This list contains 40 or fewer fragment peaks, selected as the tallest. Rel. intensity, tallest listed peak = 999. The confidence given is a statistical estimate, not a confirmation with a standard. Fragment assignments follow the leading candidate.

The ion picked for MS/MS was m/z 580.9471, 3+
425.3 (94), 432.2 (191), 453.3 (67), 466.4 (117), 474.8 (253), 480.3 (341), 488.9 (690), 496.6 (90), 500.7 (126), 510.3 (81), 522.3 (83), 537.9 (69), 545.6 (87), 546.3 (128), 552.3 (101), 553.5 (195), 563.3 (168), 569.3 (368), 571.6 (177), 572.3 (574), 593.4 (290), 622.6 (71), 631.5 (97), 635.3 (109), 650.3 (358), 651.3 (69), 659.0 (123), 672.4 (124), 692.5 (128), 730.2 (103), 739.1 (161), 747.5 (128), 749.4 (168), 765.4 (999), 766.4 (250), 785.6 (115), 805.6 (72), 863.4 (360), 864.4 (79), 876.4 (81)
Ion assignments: 480.3 y4, 593.4 y5 +L, 650.3 y6 +G, 765.4 y7 +D, 659.0 y12++, 739.1 y13++ +C(+57.02), 425.3 b3 +TYC(+57.02), 522.3 b4 +P, 635.3 b5 +L, 749.4 b6 +N, 863.4 b7 +N, 432.2 b7++, 488.9 b8++ +L, 546.3 b9++ +D, 631.5 b11++ +GL, 622.6 b11-H2O++, 651.3 y6 13C, 766.4 y7 13C, 864.4 b7 13C
What it could be:
* TYC(+57.02)PLNNLDGLFEGK	0.99
Modified residues: carbamidomethylation on C3
Chemical formula: C77H117N19O25S
Calculated monoisotopic mass: 1739.8189 Da
Error: +0.3 ppm
Bond coverage: 10 of 14
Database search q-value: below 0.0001
Observed mass: 1739.819 Da
Residues the ladder does not order: T1-Y2, F12-K15

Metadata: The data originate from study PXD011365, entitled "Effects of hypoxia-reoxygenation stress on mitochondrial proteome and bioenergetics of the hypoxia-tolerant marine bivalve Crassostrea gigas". Sample: Magallana gigas. Enzyme used for proteolysis: trypsin. Fragmentation mode: CID. Low-resolution MS/MS; allow 0.5 m/z on fragment masses.